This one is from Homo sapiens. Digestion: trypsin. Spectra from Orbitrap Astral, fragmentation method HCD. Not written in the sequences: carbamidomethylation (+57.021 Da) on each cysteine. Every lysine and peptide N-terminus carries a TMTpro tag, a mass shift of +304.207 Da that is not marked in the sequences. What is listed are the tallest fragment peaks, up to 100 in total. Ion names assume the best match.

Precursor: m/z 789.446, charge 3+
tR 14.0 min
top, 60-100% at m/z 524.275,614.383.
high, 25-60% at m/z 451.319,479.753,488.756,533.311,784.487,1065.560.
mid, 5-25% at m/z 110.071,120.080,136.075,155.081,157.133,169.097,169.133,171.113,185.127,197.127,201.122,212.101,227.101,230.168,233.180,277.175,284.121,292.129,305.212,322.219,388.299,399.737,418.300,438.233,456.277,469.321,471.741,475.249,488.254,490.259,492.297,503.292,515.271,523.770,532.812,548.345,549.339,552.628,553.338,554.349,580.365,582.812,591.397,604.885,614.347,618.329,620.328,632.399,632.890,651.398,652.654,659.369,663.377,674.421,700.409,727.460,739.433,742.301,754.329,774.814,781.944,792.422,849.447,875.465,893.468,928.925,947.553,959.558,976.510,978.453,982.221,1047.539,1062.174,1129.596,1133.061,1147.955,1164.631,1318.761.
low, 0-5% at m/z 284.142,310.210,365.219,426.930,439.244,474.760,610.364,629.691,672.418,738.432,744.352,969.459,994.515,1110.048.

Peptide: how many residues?
16 residues.

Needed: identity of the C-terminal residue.
K (lysine).

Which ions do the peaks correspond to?
136.075 (immonium Y) | 292.129 (internal AYG) | 305.212 (cleaved tag) | 418.300 (b1) | 451.319 (y1) | 549.339 (b2) | 614.383 (y2) | 651.398 (y9^2) | 663.377 (b3) | 727.460 (y3) | 784.487 (y4) | 792.422 (b4) | 875.465 (b5-H2O) | 893.468 (b5) | 947.553 (y5) | 976.510 (b6-H2O) | 994.515 (b6) | 1047.539 (b7-H2O) | 1065.560 (b7) | 1164.631 (b8)

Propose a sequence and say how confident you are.
LMNETTAVALAYGIYK - 99%

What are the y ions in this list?
y1, y2, y3, y4, y5 and y9.

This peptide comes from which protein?
Heat shock 70 kDa protein 4L (HSPA4L, O95757), residues 170 to 185 (not unique: other genes encoding it, 1).